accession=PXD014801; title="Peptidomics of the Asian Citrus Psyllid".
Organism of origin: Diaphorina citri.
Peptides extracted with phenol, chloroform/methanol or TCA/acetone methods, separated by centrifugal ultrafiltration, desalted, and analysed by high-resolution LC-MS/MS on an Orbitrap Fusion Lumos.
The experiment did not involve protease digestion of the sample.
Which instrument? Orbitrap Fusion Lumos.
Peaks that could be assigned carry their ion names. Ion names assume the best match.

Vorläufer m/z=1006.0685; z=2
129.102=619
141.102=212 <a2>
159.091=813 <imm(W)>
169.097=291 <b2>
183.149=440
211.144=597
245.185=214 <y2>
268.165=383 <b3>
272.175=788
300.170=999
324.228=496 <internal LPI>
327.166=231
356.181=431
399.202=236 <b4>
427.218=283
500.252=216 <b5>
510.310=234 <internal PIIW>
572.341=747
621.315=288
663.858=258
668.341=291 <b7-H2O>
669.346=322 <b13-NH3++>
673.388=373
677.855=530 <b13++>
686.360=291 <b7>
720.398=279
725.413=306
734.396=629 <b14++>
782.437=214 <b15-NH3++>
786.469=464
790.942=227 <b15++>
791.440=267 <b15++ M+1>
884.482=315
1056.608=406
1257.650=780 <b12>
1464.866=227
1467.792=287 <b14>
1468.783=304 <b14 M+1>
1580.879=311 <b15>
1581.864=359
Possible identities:
#1 APVMTSVKESNLPIIWLL (prob. 0.98)
Formula: C94H155N21O25S
Calculated mass: 2010.1224 Da
Mass error: +0.0 ppm
Share of listed intensity explained: 47%
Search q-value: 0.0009
Taxon: Diaphorina citri
Neutral mass: 2010.122 Da
Order not fixed by the main ion series: A1-P2, S6-V7, K8-L12